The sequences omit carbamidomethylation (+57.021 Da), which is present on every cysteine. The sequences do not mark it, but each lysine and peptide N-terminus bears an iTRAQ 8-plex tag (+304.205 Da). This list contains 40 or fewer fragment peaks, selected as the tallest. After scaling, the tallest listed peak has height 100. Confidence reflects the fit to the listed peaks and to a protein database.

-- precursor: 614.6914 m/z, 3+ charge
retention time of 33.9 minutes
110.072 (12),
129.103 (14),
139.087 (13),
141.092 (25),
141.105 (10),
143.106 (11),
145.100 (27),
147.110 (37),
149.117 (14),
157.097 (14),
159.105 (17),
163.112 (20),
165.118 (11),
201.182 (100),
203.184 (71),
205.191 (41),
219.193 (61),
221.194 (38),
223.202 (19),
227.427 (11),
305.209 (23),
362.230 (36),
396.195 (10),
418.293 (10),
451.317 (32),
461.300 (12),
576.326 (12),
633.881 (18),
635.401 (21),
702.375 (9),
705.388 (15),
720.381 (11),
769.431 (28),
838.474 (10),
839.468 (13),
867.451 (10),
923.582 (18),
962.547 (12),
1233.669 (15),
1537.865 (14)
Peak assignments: 451.317 y1 +K | 635.401 y3 +PS | 633.881 y9^2 | 362.230 b1 +G | 461.300 b2 +V | 576.326 b3 +D | 720.381 b5 +GS | 867.451 b6 +F | 702.375 b5-H2O
Ranking:
1. GVDGSFLARPSK - 99%
Monoisotopic mass: 1841.0621 Da
Precursor error: -5.3 ppm
Explained intensity: 18%
Bonds covered: 7 of 11
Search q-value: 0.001
Stretches of unproven order: G4-S5, L7-R9, P10-S11

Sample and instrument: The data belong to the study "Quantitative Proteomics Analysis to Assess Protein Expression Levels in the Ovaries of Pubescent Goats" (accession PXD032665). The sample material stems from Capra hircus. Recorded for this sample: strain: Anhui white goat; material: ovary; itraq mix: prepubertal and pubertal ovaries. Proteolysis was carried out with trypsin. Mass spectrometer: Q Exactive HF.